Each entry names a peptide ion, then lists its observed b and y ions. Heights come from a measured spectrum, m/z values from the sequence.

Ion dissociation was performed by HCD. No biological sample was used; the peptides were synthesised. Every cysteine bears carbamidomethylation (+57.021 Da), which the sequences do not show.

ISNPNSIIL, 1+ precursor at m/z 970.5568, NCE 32
	'201.123','7.0' b2
	'245.186','6.0' y2
	'315.166','27.0' b3
	'412.219','100.0' b4
	'526.262','21.0' b5
	'613.294','40.0' b6
	'656.398','33.0' y6
	'726.378','35.0' b7
	'770.441','2.0' y7
	'839.462','7.0' b8

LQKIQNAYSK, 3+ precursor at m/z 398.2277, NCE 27
	'147.113','23.7' y1
	'199.108','2.6' y3++
	'234.145','55.3' y2
	'242.150','21.1' b2
	'370.245','13.2' b3
	'397.208','42.1' y3
	'468.245','42.1' y4
	'476.267','100.0' y8++
	'483.329','2.6' b4
	'540.296','34.2' y9++
	'582.288','39.5' y5
	'611.388','2.6' b5
	'710.347','34.2' y6
	'823.431','42.1' y7

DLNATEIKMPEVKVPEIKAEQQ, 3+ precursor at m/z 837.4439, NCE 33
	'147.076','36.0' y1
	'229.118','44.0' b2
	'275.135','10.0' y2
	'343.161','59.0' b3
	'404.178','2.0' y3
	'414.198','28.0' b4
	'471.748','25.0' y8++
	'475.215','4.0' y4
	'515.246','8.0' b5
	'557.284','2.0' b10++
	'603.310','36.0' y5
	'634.864','1.0' y11++
	'644.289','11.0' b6
	'699.385','6.0' y12++
	'716.394','19.0' y6
	'747.912','5.0' y13++
	'757.373','9.0' b7
	'784.921','14.0' b14++
	'813.432','5.0' y14++
	'845.436','5.0' y7
	'877.479','3.0' y15++
	'885.468','2.0' b8
	'934.021','2.0' y16++
	'942.489','100.0' y8
	'1016.508','16.0' b9
	'1041.557','11.0' y9
	'1049.067','2.0' y18++
	'1084.585','2.0' y19++
	'1113.561','4.0' b10
	'1141.607','2.0' y20++
	'1169.652','5.0' y10
	'1242.604','6.0' b11
	'1341.672','5.0' b12

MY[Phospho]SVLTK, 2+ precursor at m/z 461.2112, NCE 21
	'147.113','33.0' y1
	'248.160','35.0' y2
	'361.245','19.0' y3
	'375.077','43.0' b2
	'460.313','6.0' y4
	'462.109','12.0' b3
	'547.345','67.0' y5
	'561.178','31.0' b4
	'674.262','15.0' b5
	'775.310','9.0' b6
	'790.375','100.0' y6